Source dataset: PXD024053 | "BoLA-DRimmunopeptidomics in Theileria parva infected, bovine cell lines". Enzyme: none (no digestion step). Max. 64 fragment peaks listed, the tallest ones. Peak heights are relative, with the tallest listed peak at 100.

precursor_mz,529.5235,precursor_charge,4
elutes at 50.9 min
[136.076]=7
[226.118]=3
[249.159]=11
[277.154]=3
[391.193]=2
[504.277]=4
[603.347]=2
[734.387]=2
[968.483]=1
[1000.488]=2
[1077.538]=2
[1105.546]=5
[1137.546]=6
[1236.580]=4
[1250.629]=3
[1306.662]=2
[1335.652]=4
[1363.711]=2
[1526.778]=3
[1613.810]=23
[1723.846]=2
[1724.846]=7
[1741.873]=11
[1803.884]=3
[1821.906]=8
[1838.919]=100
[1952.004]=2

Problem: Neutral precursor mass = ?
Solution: A neutral mass of 2114.065 Da follows from (m/z − 1.00728) × 4.

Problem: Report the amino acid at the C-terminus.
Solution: The residue is arginine (R).

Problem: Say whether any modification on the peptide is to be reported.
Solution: Nope.

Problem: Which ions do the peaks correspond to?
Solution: 391.193 [y3] | 504.277 [y4] | 603.347 [y5] | 734.387 [y6] | 1000.488 [y8] | 1137.546 [y9] | 1250.629 [y10] | 1363.711 [y11] | 1526.778 [y12] | 1613.810 [y13] | 1741.873 [y14] | 1838.919 [y15] | 1952.004 [y16] | 277.154 [b2] | 1723.846 [y14-18] | 1724.846 [y14-17] | 1821.906 [y15-17] | 249.159 [a2] | 226.118 [PQ internal] | 136.076 [imm. Y]

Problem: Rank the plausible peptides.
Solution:
- YLPQSYLIHEHMVITDR | 99%

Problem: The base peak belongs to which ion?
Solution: The peak at m/z 1838.919 is the ion y15, which here means the last 15 residues (PQSYLIHEHMVITDR), charge 1+.

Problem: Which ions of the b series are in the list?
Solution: b2.

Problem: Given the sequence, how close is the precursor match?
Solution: Calculated m/z: 529.5228; error: +1.4 ppm.

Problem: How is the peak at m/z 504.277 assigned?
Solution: The peak at m/z 504.277 comes from y4, that is, the last 4 residues (ITDR), charge 1+.